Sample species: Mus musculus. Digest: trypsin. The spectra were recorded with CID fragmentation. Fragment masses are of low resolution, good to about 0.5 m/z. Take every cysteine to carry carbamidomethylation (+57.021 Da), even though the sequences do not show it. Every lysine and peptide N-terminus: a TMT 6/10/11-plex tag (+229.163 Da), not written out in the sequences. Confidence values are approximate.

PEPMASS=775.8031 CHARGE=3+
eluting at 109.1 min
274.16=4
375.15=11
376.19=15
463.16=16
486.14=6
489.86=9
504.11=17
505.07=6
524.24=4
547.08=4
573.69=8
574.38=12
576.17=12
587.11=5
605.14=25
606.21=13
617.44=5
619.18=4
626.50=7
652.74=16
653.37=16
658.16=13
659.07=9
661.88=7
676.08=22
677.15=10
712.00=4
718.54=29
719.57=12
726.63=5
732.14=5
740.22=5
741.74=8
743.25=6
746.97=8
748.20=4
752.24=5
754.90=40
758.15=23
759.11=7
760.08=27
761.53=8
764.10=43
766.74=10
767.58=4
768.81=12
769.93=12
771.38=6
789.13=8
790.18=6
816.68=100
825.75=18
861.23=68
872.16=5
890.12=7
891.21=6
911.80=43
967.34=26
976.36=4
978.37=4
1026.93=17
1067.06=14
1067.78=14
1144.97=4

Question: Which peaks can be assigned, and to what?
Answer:
| m/z | ion |
|---|---|
| 274.16 | y2 |
| 375.15 | y3 |
| 504.11 | y4 |
| 605.14 | y5 |
| 676.08 | y6 |
| 653.37 | b4 |
| 978.37 | b7 |
| 489.86 | b7(2+) |
| 626.50 | b10(2+) |
| 661.88 | b11(2+) |
| 718.54 | b12(2+) |
| 768.81 | b13(2+) |
| 825.75 | b14(2+) |
| 861.23 | b15(2+) |
| 911.80 | b16(2+) |
| 1026.93 | b18(2+) |
| 486.14 | y4-H2O |
| 587.11 | y5-H2O |
| 658.16 | y6-H2O |
| 617.44 | b10-H2O(2+) |
| 652.74 | b11-H2O(2+) |
| 760.08 | b13-H2O(2+) |
| 816.68 | b14-H2O(2+) |
| 1067.06 | b19-H2O(2+) |
| 505.07 | y4 iso1 |
| 606.21 | y5 iso1 |
| 677.15 | y6 iso1 |

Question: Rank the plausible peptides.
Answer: VVQPLLVSVSALTLATETVR
Probability: 0.99